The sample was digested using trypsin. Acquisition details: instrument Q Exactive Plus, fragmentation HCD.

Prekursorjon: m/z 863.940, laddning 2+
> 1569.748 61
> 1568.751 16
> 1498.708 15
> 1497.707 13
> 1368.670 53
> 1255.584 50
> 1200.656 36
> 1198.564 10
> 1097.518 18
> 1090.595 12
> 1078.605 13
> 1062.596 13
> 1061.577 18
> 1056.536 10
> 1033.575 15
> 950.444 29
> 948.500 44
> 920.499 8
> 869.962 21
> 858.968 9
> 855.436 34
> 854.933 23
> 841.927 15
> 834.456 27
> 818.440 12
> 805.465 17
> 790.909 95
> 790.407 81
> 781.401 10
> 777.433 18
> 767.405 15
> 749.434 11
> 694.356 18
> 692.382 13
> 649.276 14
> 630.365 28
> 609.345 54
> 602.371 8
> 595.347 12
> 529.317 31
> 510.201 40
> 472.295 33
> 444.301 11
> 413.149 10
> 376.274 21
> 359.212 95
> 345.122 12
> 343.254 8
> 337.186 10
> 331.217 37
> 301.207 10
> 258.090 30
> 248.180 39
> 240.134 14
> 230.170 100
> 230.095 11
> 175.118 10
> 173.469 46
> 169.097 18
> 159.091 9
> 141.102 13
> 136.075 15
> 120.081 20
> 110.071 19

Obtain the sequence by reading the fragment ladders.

Precursor at m/z 863.940 and 2+, hence neutral mass 1725.865 Da.

y fragments, read from the C-terminus, starting with one water and one proton (19.018):
y? 413.149: +394.131 = a gap, left open
y? 510.201: +97.052 = P
y? 950.444: +440.243 = a gap, left open
y? 1097.518: +147.074 = F
y? 1198.564: +101.046 = T
y? 1255.584: +57.020 = G
y? 1368.670: +113.086 = L/I
The last y ion falls 358.20 short of MH+, which corresponds to E with the terminal +229.16

b series, reading in from the N-terminus, initial value a proton (1.007):
b1 359.212: +358.205 = E with the terminal +229.16
b2 472.295: +113.083 = L/I
b3 529.317: +57.022 = G
b4 630.365: +101.048 = T
b5 777.433: +147.068 = F
b6 834.456: +57.023 = G
b7 948.500: +114.044 = N
b8 1061.577: +113.077 = L/I

Across the two ladders, b 1061.577 to the complement of y 510.201: 156.10 = R

Reading, N- to C-terminus: [TMT6plex]-ELGTFGNLRP<394.131> (unresolved stretches are given as masses). I and L are not distinguished.

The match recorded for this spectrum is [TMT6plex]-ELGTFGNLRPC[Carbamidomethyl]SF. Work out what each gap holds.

394.131 Da is C[Carbamidomethyl]SF, whose residues add up to 394.131.
Total: 1725.871 Da calculated, 1725.865 Da from the precursor.

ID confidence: very high, 99%
Explained peaks:
| m/z | ion |
|---|---|
| 120.08 | imm(F) |
| 230.10 | int PC[Carbamidomethyl]-CO |
| 230.17 | intact tag |
| 258.09 | int PC[Carbamidomethyl] |
| 331.22 | a1 |
| 345.12 | int PC[Carbamidomethyl]S |
| 359.21 | b1 |
| 413.15 | y3 |
| 444.30 | a2 |
| 472.30 | b2 |
| 510.20 | y4 |
| 529.32 | b3 |
| 602.37 | a4 |
| 609.35 | b9++ |
| 630.37 | b4 |
| 649.28 | y5-NH3 |
| 749.43 | a5 |
| 777.43 | b5 |
| 781.40 | b12++ |
| 834.46 | b6 |
| 854.93 | precursor-H2O++ |
| 855.44 | precursor-H2O++ 13C |
| 920.50 | a7 |
| 948.50 | b7 |
| 950.44 | y8 |
| 1061.58 | b8 |
| 1097.52 | y9 |
| 1198.56 | y10 |
| 1200.66 | b9-NH3 |
| 1255.58 | y11 |
| 1368.67 | y12 |